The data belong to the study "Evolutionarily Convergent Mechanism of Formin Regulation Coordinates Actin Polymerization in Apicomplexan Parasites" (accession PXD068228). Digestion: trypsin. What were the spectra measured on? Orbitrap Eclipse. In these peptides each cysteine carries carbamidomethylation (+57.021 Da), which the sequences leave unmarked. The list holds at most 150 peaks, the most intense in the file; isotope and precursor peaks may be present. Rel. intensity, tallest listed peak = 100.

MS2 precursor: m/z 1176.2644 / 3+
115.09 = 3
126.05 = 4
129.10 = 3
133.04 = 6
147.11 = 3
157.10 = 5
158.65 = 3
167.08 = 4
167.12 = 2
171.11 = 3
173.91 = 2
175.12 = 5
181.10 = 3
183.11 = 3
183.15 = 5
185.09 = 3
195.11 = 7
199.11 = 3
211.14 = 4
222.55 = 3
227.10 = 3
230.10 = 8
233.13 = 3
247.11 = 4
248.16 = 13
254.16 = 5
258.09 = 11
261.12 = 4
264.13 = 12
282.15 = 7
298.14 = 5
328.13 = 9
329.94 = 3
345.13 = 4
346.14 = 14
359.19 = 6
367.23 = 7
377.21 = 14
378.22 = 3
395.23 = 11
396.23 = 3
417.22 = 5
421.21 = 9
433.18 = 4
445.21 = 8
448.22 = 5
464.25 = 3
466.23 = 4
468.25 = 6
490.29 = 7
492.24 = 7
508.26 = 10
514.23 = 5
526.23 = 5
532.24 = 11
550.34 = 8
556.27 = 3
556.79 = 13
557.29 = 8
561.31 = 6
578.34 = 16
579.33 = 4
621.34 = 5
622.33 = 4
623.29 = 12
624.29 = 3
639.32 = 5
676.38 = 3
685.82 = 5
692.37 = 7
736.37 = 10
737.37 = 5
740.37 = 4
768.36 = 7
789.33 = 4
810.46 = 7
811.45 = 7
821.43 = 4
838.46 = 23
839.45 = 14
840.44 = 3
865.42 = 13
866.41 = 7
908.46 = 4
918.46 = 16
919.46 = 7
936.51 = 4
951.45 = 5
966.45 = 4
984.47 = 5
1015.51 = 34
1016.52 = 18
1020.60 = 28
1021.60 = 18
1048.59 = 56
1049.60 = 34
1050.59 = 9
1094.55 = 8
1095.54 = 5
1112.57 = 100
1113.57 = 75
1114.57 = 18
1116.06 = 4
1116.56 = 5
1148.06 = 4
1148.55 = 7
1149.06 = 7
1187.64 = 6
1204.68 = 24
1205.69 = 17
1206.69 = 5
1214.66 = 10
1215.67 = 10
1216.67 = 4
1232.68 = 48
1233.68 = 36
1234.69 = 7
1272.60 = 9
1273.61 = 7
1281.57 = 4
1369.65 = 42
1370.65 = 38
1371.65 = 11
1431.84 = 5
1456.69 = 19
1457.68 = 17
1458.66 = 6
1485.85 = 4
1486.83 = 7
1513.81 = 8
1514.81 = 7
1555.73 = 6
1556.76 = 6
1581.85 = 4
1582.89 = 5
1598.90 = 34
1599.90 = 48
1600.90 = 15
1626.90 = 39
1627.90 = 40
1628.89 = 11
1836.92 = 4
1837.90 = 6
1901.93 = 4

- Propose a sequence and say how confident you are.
    RPQPVPYPLPSPPSLPTM[+15.9949]VSPCPPPEAMIETK (99%)

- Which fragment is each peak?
  147.11  y1
248.16  y2
490.29  y4
692.37  y6
918.46  y8
1015.51  y9
508.26  y9 2+
1112.57  y10
556.79  y10 2+
1272.60  y11
1369.65  y12
1456.69  y13
1555.73  y14
1148.06  y21 2+
254.16  b2
578.34  b5
838.46  b7
1048.59  b9
1232.68  b11
1513.81  b14
1626.90  b15
129.10  y1-H2O
359.19  y3-H2O
1094.55  y10-H2O
1095.54  y10-NH3
1116.06  y21-CH4SO 2+
821.43  b7-NH3
1214.66  b11-H2O
550.34  a5
810.46  a7
1020.60  a9
1204.68  a11
1598.90  a15
157.10  PS-CO internal
167.08  PS-H2O internal
167.12  PP-CO internal
171.11  PT-CO internal
181.10  PT-H2O internal
183.15  PL-CO internal
185.09  PS internal
195.11  PP internal
199.11  PT internal
211.14  PL internal
227.10  PE internal
230.10  PC-CO internal
233.13  PY-CO internal
247.11  M[+15.9949]V internal
258.09  PC internal
261.12  PY internal
264.13  PSP-H2O internal
282.15  PSP internal
298.14  PEA internal
328.13  PTM[+15.9949]-H2O internal
346.14  PTM[+15.9949] internal
395.23  PLPS internal
421.21  PPPE internal
445.21  PTM[+15.9949]V internal
466.23  PSPPS internal
492.24  PPPEA internal
526.23  PPEAM internal
532.24  PTM[+15.9949]VS internal
623.29  PPPEAM internal
639.32  PPEAMI internal
133.04  immonium C(cam)
557.29  y10 2+ M+1
624.29  PPPEAM internal M+1
839.45  b7 M+1
1016.52  y9 M+1
1021.60  a9 M+1
1049.60  b9 M+1
1050.59  b9 M+2
1113.57  y10 M+1
1114.57  y10 M+2
1116.56  y21-CH4SO 2+ M+1
1205.69  a11 M+1
1206.69  a11 M+2
1215.67  b11-H2O M+1
1216.67  b11-H2O M+2
1233.68  b11 M+1
1234.69  b11 M+2
1273.61  y11 M+1
1370.65  y12 M+1
1371.65  y12 M+2
1457.68  y13 M+1
1514.81  b14 M+1
1599.90  a15 M+1
1600.90  a15 M+2
1627.90  b15 M+1
1628.89  b15 M+2

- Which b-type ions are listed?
  b2, b5, b7, b9, b11, b14 and b15.